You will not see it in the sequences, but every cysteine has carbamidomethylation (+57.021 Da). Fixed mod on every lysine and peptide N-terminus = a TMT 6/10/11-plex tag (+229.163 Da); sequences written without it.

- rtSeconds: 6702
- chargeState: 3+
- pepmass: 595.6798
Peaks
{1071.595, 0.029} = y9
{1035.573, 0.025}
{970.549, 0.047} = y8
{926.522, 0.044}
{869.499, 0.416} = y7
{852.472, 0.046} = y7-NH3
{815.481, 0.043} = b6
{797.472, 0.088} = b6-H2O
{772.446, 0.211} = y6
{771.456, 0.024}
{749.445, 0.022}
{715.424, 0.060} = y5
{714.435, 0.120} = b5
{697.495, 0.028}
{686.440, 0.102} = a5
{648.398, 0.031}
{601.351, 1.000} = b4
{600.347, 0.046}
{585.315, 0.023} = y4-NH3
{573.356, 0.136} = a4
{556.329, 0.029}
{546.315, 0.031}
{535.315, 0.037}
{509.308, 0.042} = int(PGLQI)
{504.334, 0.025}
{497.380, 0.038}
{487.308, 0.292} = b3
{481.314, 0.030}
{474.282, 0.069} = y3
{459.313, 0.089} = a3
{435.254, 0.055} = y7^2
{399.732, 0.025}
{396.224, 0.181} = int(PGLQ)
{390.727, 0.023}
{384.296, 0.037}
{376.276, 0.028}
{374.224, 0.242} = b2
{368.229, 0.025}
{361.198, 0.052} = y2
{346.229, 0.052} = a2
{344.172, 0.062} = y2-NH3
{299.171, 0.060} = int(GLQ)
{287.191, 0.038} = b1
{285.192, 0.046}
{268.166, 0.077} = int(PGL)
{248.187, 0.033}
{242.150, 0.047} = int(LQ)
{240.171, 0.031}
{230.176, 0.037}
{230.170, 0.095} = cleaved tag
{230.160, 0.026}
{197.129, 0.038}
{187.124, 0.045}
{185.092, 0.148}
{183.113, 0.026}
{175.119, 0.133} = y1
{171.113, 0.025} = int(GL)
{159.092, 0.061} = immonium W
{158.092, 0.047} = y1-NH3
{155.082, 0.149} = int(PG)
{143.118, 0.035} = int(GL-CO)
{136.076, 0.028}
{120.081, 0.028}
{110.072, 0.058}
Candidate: GSLNITTPGLQIWR
Est. probability: 99%
Theoretical neutral mass: 1784.0148 Da
Protein match: Villin-1 (VIL1, P09327)
Residues: 10-23
Residues whose order the peaks leave open: L10-Q11

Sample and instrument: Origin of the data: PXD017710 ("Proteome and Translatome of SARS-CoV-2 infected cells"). Source organism: Homo sapiens. Sample conditions: run type: fraction series; material: cells; fraction: 8. Proteins were cut into peptides with trypsin. MS instrument: Q Exactive HF | fragmentation: HCD.